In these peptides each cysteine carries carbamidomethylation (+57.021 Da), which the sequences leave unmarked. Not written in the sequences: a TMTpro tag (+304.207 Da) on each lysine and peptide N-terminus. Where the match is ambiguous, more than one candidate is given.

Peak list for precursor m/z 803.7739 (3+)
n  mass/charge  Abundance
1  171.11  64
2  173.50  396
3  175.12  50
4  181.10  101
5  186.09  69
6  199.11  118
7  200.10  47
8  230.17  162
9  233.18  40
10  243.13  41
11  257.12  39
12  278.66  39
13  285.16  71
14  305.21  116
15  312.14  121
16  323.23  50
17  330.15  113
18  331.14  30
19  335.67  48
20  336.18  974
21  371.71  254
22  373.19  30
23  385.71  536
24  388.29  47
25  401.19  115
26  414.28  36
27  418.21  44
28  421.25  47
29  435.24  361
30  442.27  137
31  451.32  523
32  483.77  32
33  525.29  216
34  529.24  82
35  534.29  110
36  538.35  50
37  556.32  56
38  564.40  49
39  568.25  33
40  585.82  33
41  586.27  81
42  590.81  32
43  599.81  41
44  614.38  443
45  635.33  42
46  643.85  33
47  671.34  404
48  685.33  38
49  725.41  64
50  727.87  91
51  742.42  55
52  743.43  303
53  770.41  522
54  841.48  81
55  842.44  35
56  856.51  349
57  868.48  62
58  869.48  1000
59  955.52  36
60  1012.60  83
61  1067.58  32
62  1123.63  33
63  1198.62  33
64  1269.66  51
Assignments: 451.32 is y1; 614.38 is y2; 743.43 is y3; 856.51 is y4; 1012.60 is y6; 442.27 is b1; 556.32 is b2; 278.66 is b2++; 671.34 is b3; 336.18 is b3++; 770.41 is b4; 385.71 is b4++; 869.48 is b5; 435.24 is b5++; 483.77 is b6++; 1067.58 is b7; 534.29 is b7++; 1198.62 is b8; 599.81 is b8++; 1269.66 is b9; 635.33 is b9++; 727.87 is b11++; 725.41 is y3-H2O; 1123.63 is y7-NH3; 525.29 is b7-H2O++; 590.81 is b8-H2O++; 414.28 is a1; 742.42 is a4; 841.48 is a5; 171.11 is int(PT-CO); 181.10 is int(PT-H2O); 186.09 is int(QG); 199.11 is int(PT); 200.10 is int(AQ); 243.13 is int(LE); 257.12 is int(AQG); 285.16 is int(QGV); 312.14 is int(PTM-H2O); 330.15 is int(PTM); 331.14 is int(MAQ); 401.19 is int(PTMA); 529.24 is int(PTMAQ); 586.27 is int(PTMAQG); 305.21 is whole tag
Putative peptide: HNDVVPTMAQGVLEYK (50%) / HNDVVPTMAQGVIEYK (50%)
Neutral mass: 2408.300 Da

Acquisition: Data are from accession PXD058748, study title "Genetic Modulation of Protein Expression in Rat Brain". Material from Rattus norvegicus was analysed. The sample: material: whole brain. The enzyme used for digestion was trypsin. Mass spectrometer: Orbitrap Fusion. Fragmentation method: HCD.